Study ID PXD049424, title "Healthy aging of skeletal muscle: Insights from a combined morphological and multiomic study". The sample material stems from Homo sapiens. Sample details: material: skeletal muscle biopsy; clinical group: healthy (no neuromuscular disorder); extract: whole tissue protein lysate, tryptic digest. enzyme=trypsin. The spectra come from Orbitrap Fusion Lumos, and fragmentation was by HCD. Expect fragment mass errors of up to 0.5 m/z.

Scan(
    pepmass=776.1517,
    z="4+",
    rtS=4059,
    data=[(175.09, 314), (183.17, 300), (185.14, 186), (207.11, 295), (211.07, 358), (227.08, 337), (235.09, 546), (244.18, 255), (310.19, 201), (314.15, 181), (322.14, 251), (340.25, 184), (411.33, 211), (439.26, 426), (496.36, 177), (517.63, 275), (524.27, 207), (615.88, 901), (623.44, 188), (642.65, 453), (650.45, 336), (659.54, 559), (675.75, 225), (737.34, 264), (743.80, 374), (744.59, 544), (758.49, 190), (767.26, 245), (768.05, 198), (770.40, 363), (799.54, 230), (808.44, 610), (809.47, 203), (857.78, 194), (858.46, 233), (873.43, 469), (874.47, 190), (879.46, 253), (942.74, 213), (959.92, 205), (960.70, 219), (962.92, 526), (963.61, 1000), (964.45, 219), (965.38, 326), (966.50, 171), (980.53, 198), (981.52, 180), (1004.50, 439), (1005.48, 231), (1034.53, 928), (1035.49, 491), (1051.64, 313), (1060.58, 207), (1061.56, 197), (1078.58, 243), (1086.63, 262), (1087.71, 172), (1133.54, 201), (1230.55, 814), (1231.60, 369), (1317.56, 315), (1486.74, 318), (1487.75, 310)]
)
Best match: YASICQQNGIVPIVEPEILPDGDHD[-18.0106]LKR 0.25 / YASICQQNGIVPIVEPEILPDGD[-18.0106]HDLKR 0.05
These differ only in where the modification sits.
Assignments (top candidate): 175.09 y1; 207.11 a2; 235.09 b2; 322.14 b3; 517.63 y9²⁺; 642.65 y17³⁺; 650.45 y5; 743.80 b14²⁺; 770.40 y21³⁺; 799.54 b15-H2O²⁺ or y14-H2O²⁺; 808.44 y14²⁺ or b15²⁺; 857.78 y15²⁺; 962.92 y17²⁺; 965.38 b9; 966.50 b9 iso1; 980.53 y27³⁺; 1034.53 y9 or b19²⁺; 1078.58 b10; 1486.74 y13 or b14